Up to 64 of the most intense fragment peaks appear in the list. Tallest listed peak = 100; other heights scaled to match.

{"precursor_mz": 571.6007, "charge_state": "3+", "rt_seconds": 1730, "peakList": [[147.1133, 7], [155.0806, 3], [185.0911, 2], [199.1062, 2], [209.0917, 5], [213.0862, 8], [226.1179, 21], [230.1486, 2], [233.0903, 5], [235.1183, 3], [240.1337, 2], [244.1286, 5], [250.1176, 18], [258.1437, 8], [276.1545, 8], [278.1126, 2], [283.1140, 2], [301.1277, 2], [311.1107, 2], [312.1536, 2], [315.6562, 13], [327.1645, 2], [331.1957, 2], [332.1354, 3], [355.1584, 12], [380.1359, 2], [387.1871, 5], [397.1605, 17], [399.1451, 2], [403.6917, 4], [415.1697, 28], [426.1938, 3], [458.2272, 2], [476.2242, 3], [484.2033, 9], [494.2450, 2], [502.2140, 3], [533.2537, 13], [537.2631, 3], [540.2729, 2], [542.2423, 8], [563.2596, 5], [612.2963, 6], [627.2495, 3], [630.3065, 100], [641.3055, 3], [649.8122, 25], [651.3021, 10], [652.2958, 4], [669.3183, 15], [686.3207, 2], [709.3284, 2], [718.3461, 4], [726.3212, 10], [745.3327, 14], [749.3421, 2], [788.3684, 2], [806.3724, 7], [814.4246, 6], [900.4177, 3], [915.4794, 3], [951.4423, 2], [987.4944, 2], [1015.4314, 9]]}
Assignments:
mz,ion
147.11,y1 +K
276.15,y2 +E
533.25,y5 +GAE
630.31,y6 +P
315.66,y6++
745.33,y7 +D
494.25,y9++ +NK
649.81,y12++ +PDV
718.35,y13++ +H
278.11,b2 +NY
415.17,b3 +H
627.25,b5 +PD
726.32,b6 +V
542.24,b9++ +NKD
258.14,y2-H2O
387.19,y3-H2O
458.23,y4-H2O
612.30,y6-H2O
641.31,y12-NH3++
709.33,y13-H2O++
397.16,b3-H2O
476.22,b8-NH3++
250.12,a2
155.08,internal-PG
185.09,internal-PD-CO
213.09,internal-PD
226.12,internal-PGA
235.12,internal-HP
244.13,internal-KD
301.13,internal-YH
312.15,internal-PDV
355.16,internal-PGAE
426.19,internal-PDVN
484.20,internal-PGAEE
669.32,internal-PDVNKD
Leading candidate: NYHPDVNKDPGAEEK
How sure: 0.99
Modifications: none | Formula: C73H109N21O27 | Monoisotopic mass: 1711.7802 Da | Cleavages seen: 9 of 14 | Measured neutral mass: 1711.780 Da | Order not shown by the fragments: N1-Y2, P4-D5, N7-K8, G11-E13

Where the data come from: The sample material stems from Arabidopsis thaliana. Digestion of the proteins employed trypsin.